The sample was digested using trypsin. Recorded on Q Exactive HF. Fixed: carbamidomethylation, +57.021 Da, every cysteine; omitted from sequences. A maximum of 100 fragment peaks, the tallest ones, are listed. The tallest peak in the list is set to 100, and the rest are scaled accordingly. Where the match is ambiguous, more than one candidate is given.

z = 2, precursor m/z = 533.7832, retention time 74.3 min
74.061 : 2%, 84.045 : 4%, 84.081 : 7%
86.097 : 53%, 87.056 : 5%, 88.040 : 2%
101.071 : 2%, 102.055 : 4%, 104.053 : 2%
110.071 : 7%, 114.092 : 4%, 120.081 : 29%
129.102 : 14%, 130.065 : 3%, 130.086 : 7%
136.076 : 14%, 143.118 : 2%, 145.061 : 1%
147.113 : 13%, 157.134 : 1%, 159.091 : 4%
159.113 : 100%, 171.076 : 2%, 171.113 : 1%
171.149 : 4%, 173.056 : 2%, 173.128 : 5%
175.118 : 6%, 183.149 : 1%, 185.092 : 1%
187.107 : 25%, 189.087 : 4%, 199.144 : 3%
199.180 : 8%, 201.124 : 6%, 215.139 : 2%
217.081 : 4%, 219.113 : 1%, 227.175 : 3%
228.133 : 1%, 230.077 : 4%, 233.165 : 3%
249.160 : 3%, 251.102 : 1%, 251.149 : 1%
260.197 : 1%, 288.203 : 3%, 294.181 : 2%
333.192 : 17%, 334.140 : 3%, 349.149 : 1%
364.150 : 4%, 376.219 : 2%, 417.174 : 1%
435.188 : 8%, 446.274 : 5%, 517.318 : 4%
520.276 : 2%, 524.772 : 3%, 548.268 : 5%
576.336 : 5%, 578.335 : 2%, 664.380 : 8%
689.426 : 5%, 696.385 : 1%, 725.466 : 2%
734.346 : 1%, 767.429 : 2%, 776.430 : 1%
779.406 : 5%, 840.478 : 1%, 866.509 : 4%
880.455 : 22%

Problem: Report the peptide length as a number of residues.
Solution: 9 residues.

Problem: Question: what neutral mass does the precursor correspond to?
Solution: Neutral mass: 1065.552 Da; formula: (m/z − 1.00728) × 2.

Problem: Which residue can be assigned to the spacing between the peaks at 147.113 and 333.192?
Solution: The gap amounts to 186.079; the matching residue is tryptophan (W) at residue mass 186.079.

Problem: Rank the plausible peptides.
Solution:
* SVTDFALWK (confidence 99%)

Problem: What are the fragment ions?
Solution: 159.113 (a2), 86.097 (imm L/I), 120.081 (imm F), 187.107 (b2), 880.455 (y7), 333.192 (y2), 129.102 (y1-H2O), 147.113 (y1), 664.380 (y5), 435.188 (int(TDFA)), 84.081 (imm K-NH3), 130.086 (y1-NH3), 201.124 (int(VT)), 779.406 (y6), 446.274 (y3), 173.128 (int(VT-CO)), 217.081 (int(TD)), 517.318 (y4), 159.091 (imm W), 364.150 (int(TDF)), 189.087 (int(TD-CO)), 524.772 (prec-H2O^2+), 334.140 (int(DFA)), 88.040 (imm D), 74.061 (imm T), 219.113 (int(FA))

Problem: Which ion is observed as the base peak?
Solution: The signal at m/z 159.113 corresponds to a2, namely the first 2 residues (SV), charge 1+, minus CO.

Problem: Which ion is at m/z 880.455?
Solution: m/z: 880.455 | Ion: y7 | Description: the last 7 residues (TDFALWK), charge 1+